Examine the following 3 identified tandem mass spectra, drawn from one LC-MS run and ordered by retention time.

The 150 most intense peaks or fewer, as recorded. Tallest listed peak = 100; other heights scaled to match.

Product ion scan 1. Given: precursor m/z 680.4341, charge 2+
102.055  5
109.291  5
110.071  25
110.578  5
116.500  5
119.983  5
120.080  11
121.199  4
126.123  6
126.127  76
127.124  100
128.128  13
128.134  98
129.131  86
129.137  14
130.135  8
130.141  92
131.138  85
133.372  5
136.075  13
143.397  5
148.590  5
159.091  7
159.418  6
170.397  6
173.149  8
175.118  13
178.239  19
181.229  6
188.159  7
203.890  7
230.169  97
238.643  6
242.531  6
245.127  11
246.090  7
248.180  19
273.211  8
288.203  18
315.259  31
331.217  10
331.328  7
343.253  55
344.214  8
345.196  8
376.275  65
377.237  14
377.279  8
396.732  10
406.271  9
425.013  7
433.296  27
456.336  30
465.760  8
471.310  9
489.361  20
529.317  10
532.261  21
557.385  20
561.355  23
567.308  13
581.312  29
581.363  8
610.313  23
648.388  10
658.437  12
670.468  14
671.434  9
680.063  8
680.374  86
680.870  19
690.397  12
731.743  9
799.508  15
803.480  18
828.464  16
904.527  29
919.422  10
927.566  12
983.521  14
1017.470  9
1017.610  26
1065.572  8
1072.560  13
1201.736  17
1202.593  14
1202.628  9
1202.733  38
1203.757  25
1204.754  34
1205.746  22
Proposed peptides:
* [TMT6plex]-LITLEQGK[TMT6plex] (prob. 0.99)
Matched peaks: imm E 102.055, reporter ion 126.123, reporter ion 126.127, reporter ion 127.124, reporter ion 128.128, reporter ion 128.134, reporter ion 129.131, reporter ion 129.137, reporter ion 130.135, reporter ion 130.141, reporter ion 131.138, tag ion 230.169, a1+ 315.259, b1+ 343.253, y1+ 376.275, y1+ 13C 377.279, y2+ 433.296, b2+ 456.336, b3+ 557.385, y3+ 561.355, b4+ 670.468, y4+ 690.397, b5+ 799.508, y5+ 803.480, y6+ 904.527, b6+ 927.566, y7+ 1017.610

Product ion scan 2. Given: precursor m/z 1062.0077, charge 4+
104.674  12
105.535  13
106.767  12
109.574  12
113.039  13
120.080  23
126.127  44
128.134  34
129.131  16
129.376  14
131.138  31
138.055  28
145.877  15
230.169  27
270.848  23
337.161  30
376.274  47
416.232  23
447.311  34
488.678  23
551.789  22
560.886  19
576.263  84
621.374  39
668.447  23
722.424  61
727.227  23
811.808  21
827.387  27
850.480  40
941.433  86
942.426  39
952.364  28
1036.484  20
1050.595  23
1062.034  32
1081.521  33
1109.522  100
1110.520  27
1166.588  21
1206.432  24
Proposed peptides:
* [TMT6plex]-ADC[Carbamidomethyl]PPGNPAPGNNSGLGATEAEEDFVDPWTVQTSSAK[TMT6plex] (prob. 0.90)
Matched peaks: imm F 120.080, reporter ion 126.127, reporter ion 128.134, reporter ion 129.131, reporter ion 131.138, tag ion 230.169, y1+ 376.274, b2+ 416.232, y2+ 447.311, b3+ 576.263, y4+ 621.374, y5+ 722.424, b6+ 827.387, y6+ 850.480, b7+ 941.433, y8+ 1050.595, a9+ 1081.521, b9+ 1109.522, b9+ 13C 1110.520

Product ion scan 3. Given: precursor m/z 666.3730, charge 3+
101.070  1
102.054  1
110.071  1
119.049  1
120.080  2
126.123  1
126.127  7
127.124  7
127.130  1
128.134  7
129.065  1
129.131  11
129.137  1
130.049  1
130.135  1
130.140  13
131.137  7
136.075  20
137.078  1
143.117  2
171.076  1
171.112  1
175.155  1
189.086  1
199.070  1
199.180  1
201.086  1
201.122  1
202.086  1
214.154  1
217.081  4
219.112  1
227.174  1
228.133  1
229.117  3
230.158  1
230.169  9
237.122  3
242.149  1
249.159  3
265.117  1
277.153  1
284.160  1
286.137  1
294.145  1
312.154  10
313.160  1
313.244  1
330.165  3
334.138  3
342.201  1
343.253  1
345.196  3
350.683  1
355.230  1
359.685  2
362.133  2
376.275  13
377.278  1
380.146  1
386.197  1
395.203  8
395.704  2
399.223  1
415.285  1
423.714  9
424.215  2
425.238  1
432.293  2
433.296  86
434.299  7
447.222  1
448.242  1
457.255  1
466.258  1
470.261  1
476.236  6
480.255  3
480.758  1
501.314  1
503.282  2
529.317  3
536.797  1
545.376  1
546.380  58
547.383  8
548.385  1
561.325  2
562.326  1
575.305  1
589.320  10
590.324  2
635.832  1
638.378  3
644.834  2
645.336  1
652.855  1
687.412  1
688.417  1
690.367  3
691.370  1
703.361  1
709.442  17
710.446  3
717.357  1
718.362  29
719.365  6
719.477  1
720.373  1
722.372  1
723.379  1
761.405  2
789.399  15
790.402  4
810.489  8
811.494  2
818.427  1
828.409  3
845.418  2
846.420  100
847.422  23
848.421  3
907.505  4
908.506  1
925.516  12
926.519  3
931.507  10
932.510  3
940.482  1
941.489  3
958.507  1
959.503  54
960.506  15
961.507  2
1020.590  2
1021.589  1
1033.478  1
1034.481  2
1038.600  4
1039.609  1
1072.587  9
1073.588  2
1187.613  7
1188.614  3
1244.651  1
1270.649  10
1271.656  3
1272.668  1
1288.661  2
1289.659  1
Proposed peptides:
* [TMT6plex]-DMLEAGILDTYLGK[TMT6plex] (prob. 0.99)
Matched peaks: internal AG-CO 101.070, imm E 102.054, reporter ion 126.123, reporter ion 126.127, reporter ion 127.124, reporter ion 127.130, reporter ion 128.134, internal AG 129.065, reporter ion 129.131, reporter ion 129.137, reporter ion 130.135, reporter ion 130.140, reporter ion 131.137, imm Y 136.075, imm Y 13C 137.078, internal GI-CO 143.117, internal GI 171.112, internal DT-CO 189.086, internal DT-H2O 199.070, internal IL-CO 199.180, internal EA 201.086, internal LD-CO 201.122, internal DT 217.081, internal IL 227.174, internal LD 229.117, tag ion 230.169, internal TY-CO 237.122, internal AGI 242.149, internal YL-CO 249.159, internal TY 265.117, internal YL 277.153, internal LDT-H2O 312.154, internal LDT-H2O 13C 313.160, internal LDT 330.165, internal ILD 342.201, b1+ 345.196, internal AGIL 355.230, internal DTY-H2O 362.133, y1+ 376.275, y1+ 13C 377.278, internal DTY 380.146, internal GILD 399.223, y2-H2O+ 415.285, y2+ 433.296, y2+ 13C 434.299, a2+ 448.242, b2+ 476.236, y3+ 546.380, y3+ 13C 547.383, y3+ 13C2 548.385, a3+ 561.325, a3+ 13C 562.326, b3+ 589.320, b3+ 13C 590.324, a4+ 690.367, a4+ 13C 691.370, y4+ 709.442, y4+ 13C 710.446, b4+ 718.362, b4+ 13C 719.365, b4+ 13C2 720.373, a5+ 761.405, b5+ 789.399, b5+ 13C 790.402, y5+ 810.489, y5+ 13C 811.494, a6+ 818.427, b6-H2O+ 828.409, b6+ 846.420, b6+ 13C 847.422, b6+ 13C2 848.421, y6-H2O+ 907.505, y6-H2O+ 13C 908.506, y6+ 925.516, y6+ 13C 926.519, a7+ 931.507, a7+ 13C 932.510, b7-H2O+ 941.489, b7+ 959.503, b7+ 13C 960.506, b7+ 13C2 961.507, y7-H2O+ 1020.590, y7-H2O+ 13C 1021.589, y7+ 1038.600, y7+ 13C 1039.609, b8+ 1072.587, b8+ 13C 1073.588, b9+ 1187.613, b9+ 13C 1188.614, b10-H2O+ 1270.649, b10-H2O+ 13C 1271.656, b10-H2O+ 13C2 1272.668, b10+ 1288.661, b10+ 13C 1289.659

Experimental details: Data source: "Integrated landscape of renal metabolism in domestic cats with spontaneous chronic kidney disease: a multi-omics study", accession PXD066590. The sample is from Felis catus. Peptides were generated by digestion with trypsin. Instrument | Orbitrap Fusion Lumos.